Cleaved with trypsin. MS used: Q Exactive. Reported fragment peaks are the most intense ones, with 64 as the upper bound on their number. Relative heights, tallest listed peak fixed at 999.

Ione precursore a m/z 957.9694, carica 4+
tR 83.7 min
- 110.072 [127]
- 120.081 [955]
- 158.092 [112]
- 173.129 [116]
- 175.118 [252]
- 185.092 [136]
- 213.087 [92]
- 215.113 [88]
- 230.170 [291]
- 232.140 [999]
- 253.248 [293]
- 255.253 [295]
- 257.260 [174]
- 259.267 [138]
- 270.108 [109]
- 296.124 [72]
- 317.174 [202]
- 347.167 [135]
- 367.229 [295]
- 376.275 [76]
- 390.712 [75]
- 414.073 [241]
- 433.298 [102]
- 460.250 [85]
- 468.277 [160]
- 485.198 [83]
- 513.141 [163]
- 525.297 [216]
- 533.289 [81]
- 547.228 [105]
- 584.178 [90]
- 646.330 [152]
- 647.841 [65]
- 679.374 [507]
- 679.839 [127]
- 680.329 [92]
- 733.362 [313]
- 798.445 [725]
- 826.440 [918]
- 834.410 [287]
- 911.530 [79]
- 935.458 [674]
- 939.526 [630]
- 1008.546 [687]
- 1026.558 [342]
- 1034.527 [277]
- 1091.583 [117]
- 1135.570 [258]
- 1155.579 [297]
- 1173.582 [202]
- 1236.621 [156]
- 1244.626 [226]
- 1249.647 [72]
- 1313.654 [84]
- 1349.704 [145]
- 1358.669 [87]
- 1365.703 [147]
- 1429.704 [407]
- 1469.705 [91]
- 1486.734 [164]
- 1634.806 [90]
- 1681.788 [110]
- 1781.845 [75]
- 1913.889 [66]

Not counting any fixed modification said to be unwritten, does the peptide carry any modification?
Yes. Modification entry: a TMT 6/10/11-plex tag on the N-terminus and oxidation on M9.

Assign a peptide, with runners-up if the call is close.
* (+229.16)-HTGPGFLSM(+15.99)ANAGPDTNGSQFFITTVTTSWLDGR (0.99)

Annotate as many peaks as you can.
232.140 y2
120.081 Imm-F
826.440 b6
798.445 a6
1008.546 b8-H2O
935.458 y8
939.526 b7
679.374 b5
1429.704 b12
1026.558 b8
733.362 y6
1155.579 b9-H2O
367.229 b1
230.170 intact tag
834.410 y7
1034.527 y9
1135.570 y10
175.118 y1
1244.626 b10
525.297 b3
1173.582 b9
1486.734 b13
468.277 b2
1236.621 y11
646.330 y5
1365.703 b12-CH4SO
1349.704 y12
185.092 internal PD-CO
347.167 y3
110.072 Imm-H
679.839 b11++
158.092 y1-NH3
1681.788 b15-NH3
270.108 internal GPD
213.087 internal PD
1469.705 b13-NH3
1634.806 b15-CH4SO
215.113 y2-NH3
1358.669 b11
460.250 y4
485.198 internal PDTNG
911.530 a7
1781.845 b16-H2O
1913.889 b17

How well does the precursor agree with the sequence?
The m/z calculates to 957.9677, so the error is +1.8 ppm.

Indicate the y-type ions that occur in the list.
y1, y2, y3, y4, y5, y6, y7, y8, y9, y10, y11 and y12.

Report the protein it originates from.
Peptidyl-prolyl cis-trans isomerase (KIW84_054515, A0A9D4WVJ0, Pisum sativum), residues 153 to 186.

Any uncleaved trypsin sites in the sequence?
None present.